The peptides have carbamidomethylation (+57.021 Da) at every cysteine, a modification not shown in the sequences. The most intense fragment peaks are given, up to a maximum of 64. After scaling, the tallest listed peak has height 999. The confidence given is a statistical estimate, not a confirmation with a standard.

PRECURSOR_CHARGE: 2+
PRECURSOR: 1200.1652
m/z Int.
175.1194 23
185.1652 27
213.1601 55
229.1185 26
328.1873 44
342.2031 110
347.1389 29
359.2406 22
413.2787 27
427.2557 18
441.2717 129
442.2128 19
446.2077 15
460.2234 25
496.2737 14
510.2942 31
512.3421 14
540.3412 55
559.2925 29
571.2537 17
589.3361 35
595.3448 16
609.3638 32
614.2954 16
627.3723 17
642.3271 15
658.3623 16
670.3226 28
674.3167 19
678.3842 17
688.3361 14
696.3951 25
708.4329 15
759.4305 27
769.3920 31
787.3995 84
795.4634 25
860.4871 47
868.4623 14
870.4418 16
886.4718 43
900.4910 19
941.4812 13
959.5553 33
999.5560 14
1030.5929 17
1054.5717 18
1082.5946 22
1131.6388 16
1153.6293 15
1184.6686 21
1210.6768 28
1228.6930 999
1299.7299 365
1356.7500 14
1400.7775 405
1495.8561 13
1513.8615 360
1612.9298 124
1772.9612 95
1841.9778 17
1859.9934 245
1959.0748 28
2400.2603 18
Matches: {"LVEVVSCVLTAPTAVTAVTELAR": "99%"}
Mods: only the fixed ones
Theoretical neutral mass: 2398.3141 Da
Share of listed intensity explained: 90%
Backbone bonds with an ion: 18 of 22
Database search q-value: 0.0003
Measured neutral mass: 2398.316 Da
Order taken from the database: L1-V2, A17-V18, T19-E20, L21-A22
Ions assigned: y12 1228.6930 | y14 1400.7775 | y13 1299.7299 | y15 1513.8615 | y18 1859.9934 | b4 441.2717 | y16 1612.9298 | b3 342.2031 | y17 1772.9612 | b7 787.3995 | b5 540.3412 | b2 213.1601 | y8 860.4871 | int(VEV) 328.1873 | b8 886.4718 | y5 589.3361 | y9 959.5553 | b6-H2O 609.3638 | b7-H2O 769.3920 | int(VSC) 347.1389 | y12-H2O 1210.6768 | y19 1959.0748 | a2 185.1652 | a4 413.2787 | y7 759.4305 | int(VE) 229.1185 | int(SCVL) 460.2234 | y1 175.1194 | y3 359.2406 | b10-H2O 1082.5946 | int(VEVV) 427.2557 | y18-H2O 1841.9778 | b6 627.3723 | y10 1030.5929 | y11 1131.6388 | b11-H2O 1153.6293 | int(VVSC) 446.2077 | b9 999.5560 | a5 512.3421 | b8-H2O 868.4623 | y15-H2O 1495.8561

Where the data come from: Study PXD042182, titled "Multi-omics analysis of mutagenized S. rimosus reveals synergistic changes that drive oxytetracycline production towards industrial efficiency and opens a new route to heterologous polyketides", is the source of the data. Sample organism: Streptomyces rimosus subsp. rimosus. Recorded for this sample: material: cells. The protease here was trypsin. The experiment used Q Exactive HF as its mass spectrometer. These are deconvoluted peaks, so an ion of higher charge, the precursor included, can appear at its 1+ m/z.